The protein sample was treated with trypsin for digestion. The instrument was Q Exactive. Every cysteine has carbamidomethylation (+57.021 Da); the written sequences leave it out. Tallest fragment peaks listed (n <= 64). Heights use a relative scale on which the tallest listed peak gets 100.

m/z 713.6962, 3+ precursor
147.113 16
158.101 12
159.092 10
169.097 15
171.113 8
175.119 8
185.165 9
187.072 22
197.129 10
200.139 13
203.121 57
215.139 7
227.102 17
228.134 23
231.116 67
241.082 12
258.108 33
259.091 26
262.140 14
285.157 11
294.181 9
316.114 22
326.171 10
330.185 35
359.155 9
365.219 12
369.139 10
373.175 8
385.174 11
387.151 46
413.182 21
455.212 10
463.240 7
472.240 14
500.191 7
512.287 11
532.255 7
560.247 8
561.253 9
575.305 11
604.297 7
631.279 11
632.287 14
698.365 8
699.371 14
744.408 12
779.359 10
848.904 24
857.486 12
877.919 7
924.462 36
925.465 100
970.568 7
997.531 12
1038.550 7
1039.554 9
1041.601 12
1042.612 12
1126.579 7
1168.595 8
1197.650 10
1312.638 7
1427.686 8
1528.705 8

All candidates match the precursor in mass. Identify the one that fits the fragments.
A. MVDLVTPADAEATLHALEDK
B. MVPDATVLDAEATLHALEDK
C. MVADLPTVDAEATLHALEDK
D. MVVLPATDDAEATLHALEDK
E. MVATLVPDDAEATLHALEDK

Selected: D, MVVLPATDDAEATLHALEDK. For the b and y ions, the match counts are 8 for A, 8 for B, 8 for C, 10 for D and 8 for E.

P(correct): 99%
Matched peaks:
y1	147.113
a2	203.121
b2	231.116
y2	262.140
internal-DAE	316.114
b3	330.185
y3-H2O	373.175
internal-PATD	385.174
y5	575.305
y16^2	848.904
y9	997.531
y10	1126.579
y12	1312.638
y14	1528.705
Another precursor seems to contribute: AGEEIPEWFAFK, charge 2, m/z 712.35; its peaks: b3 258.108, y2 294.181, y3 365.219, b4 387.151, y4 512.287, y5 698.365, y7 924.462